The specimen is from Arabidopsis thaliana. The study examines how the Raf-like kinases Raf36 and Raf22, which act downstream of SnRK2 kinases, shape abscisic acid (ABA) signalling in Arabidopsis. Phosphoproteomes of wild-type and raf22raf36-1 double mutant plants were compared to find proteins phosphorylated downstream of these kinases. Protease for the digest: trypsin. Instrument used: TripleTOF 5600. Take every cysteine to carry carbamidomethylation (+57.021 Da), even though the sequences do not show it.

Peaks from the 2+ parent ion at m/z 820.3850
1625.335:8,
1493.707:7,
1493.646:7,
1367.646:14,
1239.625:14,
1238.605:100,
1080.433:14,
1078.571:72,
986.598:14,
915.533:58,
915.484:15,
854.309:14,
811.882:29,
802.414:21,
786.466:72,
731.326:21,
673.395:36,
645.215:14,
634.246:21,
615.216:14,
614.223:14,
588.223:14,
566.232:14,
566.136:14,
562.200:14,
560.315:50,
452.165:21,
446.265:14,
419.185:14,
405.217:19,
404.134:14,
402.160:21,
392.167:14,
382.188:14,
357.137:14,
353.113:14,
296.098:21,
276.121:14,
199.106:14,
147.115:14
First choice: TGNECYELLNDLAK
Match probability: 99%
Molecular formula: C69H110N18O26S | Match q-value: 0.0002 | Neutral mass: 1638.755 Da
What each peak is: 1238.605 y10, 1078.571 y9, 786.466 y7, 560.315 y5, 673.395 y6, 811.882 prec-NH3^2+, 402.160 b4, 147.115 y1, 446.265 y4, 562.200 b5, 566.232 int CYEL, 854.309 b7, 1367.646 y11, 1493.646 b13